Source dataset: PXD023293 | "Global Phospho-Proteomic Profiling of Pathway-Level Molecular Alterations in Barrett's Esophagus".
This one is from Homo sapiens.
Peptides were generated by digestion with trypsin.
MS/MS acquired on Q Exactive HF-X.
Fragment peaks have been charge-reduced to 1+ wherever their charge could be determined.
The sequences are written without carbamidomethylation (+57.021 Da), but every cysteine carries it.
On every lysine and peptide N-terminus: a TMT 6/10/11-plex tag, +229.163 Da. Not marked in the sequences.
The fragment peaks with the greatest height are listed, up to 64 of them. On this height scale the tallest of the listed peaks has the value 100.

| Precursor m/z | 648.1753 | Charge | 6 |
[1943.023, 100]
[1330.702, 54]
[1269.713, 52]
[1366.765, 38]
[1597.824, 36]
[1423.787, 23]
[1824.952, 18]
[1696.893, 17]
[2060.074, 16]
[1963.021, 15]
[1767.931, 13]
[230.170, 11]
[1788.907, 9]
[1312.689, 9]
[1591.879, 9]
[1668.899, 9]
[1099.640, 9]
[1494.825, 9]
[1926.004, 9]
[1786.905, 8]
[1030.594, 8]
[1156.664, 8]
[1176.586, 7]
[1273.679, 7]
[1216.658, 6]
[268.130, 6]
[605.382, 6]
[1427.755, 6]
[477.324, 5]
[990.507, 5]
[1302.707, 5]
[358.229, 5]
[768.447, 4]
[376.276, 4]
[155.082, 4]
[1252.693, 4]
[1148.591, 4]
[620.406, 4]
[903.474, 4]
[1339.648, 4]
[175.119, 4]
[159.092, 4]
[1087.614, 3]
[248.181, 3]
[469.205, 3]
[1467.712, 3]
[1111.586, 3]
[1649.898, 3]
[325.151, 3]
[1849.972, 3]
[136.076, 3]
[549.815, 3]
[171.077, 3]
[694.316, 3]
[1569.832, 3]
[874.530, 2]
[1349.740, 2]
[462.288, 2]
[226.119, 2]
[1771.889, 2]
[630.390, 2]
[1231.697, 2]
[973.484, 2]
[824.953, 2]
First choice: GAP(+15.99)GEKGEGGP(+15.99)P(+15.99)GVAGPP(+15.99)GGSGPAGPP(+15.99)GPQGVKGER
How sure: 65%
Annotated peaks:
internal-GP: 155.082
internal-P(+15.99)G: 171.077
y1: 175.119
internal-PQ: 226.119
whole tag: 230.170
internal-GPP(+15.99): 268.130
internal-GPP(+15.99)G: 325.151
b2: 358.229
internal-PP(+15.99)GGSG: 469.205
y15^2: 824.953
y6: 874.530
y8: 1099.640
y9: 1156.664
y10-NH3: 1252.693
y10: 1269.713
y11-NH3: 1349.740
y11: 1366.765
y12: 1423.787
b11: 1427.755
y13: 1494.825
a13: 1569.832
y14: 1591.879
b13: 1597.824
a14: 1668.899
b14: 1696.893
b15: 1767.931
b16: 1824.952
y18: 1849.972
y19: 1963.021
y20: 2060.074